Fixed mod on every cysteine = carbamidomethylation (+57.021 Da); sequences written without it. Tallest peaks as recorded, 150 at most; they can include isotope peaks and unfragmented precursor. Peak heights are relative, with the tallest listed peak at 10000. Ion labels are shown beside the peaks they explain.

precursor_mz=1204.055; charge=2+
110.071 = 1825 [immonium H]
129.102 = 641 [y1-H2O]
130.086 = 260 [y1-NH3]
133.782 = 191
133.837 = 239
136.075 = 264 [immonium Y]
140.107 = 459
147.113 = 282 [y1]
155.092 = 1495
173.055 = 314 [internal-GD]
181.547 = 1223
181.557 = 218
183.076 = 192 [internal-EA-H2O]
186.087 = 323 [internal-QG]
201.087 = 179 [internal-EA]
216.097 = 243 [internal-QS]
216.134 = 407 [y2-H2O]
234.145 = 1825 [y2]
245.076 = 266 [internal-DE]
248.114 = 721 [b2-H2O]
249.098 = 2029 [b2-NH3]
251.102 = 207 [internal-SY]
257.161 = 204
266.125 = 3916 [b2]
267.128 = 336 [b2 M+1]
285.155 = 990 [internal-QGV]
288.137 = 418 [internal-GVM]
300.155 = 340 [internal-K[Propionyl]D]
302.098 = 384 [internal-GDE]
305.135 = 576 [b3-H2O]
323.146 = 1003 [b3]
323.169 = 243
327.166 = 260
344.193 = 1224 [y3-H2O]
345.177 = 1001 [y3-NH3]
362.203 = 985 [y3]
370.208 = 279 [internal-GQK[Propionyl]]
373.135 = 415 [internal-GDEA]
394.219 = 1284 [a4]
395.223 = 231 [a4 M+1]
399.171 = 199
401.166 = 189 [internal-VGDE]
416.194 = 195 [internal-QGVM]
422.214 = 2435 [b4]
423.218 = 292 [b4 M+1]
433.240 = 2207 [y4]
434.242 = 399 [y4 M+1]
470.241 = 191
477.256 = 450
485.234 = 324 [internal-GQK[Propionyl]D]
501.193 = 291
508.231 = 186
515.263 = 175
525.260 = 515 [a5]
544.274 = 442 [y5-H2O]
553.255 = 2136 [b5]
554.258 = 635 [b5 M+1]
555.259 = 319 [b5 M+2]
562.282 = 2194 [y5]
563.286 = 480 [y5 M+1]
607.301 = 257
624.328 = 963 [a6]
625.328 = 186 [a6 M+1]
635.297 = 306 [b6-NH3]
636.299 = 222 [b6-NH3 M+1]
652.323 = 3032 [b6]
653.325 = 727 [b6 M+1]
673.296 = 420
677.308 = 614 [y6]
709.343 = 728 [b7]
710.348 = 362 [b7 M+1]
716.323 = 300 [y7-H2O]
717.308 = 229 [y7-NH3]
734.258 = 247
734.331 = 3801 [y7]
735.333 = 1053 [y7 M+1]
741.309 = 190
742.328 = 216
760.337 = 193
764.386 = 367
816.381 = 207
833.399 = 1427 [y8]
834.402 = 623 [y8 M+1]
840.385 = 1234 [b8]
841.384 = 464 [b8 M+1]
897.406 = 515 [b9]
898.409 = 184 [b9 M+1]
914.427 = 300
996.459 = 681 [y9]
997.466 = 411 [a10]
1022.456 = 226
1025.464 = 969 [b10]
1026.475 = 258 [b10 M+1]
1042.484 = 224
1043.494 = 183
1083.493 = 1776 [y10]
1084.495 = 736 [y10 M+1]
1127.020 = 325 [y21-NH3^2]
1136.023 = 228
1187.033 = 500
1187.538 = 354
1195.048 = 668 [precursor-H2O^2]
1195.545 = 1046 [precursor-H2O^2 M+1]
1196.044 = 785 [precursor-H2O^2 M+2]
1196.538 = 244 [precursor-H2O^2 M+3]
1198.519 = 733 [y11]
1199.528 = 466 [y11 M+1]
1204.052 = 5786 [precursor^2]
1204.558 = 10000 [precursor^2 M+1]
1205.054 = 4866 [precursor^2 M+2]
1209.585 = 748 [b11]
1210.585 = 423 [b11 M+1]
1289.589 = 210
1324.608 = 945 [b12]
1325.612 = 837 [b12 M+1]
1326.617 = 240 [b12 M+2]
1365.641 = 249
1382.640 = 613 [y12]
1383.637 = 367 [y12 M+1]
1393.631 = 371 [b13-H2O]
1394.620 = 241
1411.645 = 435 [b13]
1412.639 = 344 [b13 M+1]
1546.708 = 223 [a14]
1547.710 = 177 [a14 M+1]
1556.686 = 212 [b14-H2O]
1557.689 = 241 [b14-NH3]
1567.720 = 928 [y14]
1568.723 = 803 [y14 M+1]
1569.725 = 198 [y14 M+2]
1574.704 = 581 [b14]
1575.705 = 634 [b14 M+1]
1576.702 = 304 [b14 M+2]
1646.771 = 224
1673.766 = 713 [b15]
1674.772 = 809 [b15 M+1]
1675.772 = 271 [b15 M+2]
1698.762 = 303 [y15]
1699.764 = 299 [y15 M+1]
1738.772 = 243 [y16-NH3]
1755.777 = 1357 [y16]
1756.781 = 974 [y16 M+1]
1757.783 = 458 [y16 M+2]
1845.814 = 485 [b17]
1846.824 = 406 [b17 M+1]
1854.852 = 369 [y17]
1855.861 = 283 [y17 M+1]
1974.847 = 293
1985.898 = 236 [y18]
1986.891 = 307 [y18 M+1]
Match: HQGVMVGMGQK[Propionyl]DSYVGDEAQSK (90%)
Share of listed intensity explained: 90%
Cleavages seen: 20 of 21
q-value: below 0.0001
Precursor neutral mass: 2406.095 Da

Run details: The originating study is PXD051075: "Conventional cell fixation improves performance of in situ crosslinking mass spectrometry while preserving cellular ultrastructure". The study's record names Escherichia coli and Homo sapiens. Sample details: strain: A549; material: cells; treatment: 4% formaldehyde fixation; dose: 1 mM labeling reagent; time: 30 min labeling; medium: Ham's F-12K with 10% FBS. Digestion: trypsin. Which instrument and fragmentation? Orbitrap Eclipse and HCD.